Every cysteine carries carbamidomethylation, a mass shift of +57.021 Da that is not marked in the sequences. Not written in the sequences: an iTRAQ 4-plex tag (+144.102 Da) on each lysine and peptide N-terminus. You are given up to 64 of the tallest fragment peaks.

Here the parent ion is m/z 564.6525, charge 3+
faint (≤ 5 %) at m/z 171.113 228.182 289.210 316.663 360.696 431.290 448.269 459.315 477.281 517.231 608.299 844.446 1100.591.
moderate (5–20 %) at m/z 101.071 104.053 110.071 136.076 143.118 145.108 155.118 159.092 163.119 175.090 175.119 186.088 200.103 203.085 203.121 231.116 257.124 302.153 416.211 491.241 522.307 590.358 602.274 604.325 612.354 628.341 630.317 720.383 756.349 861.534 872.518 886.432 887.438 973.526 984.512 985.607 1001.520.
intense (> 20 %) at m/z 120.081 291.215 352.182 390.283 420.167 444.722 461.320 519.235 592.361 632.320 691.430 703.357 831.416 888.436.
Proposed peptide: CDVIAQGIVMAVK (99%)
PTMs: only the fixed ones
Precursor mass error: +0.2 ppm
Backbone bonds with an ion: 11 of 12
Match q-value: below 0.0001
Protein match: Succinate--CoA ligase [ADP-forming] subunit beta, mitochondrial (Sucla2, Q9Z2I9)
Protein's organism: Mus musculus
Measured neutral mass: 1690.936 Da
Residues whose order the peaks leave open: C1-D2
Peak labels:
* 101.071 = Q immonium
* 104.053 = M immonium
* 143.118 = internal GI-CO
* 145.108 = intact tag
* 171.113 = internal GI
* 175.090 = internal MA-CO
* 186.088 = internal QG
* 200.103 = internal AQ
* 203.085 = internal MA
* 203.121 = internal VM-CO
* 231.116 = internal VM
* 257.124 = internal AQG
* 291.215 = y1
* 302.153 = internal VMA
* 390.283 = y2
* 420.167 = b2
* 461.320 = y3
* 491.241 = a3
* 519.235 = b3
* 522.307 = y9-NH3++
* 592.361 = y4
* 604.325 = a4
* 632.320 = b4
* 691.430 = y5
* 703.357 = b5
* 831.416 = b6
* 861.534 = y7
* 888.436 = b7
* 973.526 = a8
* 1001.520 = b8
* 1100.591 = b9

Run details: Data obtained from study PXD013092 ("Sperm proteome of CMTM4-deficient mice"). The sample under study is from Mus musculus. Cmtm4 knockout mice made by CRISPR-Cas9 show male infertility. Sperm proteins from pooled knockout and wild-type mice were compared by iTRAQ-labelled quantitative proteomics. Experimental condition: material: sperm; itraq mix: Cmtm4 knockout and wild type. Digestion enzyme: trypsin. The mass spectrometer used for acquisition was Q Exactive.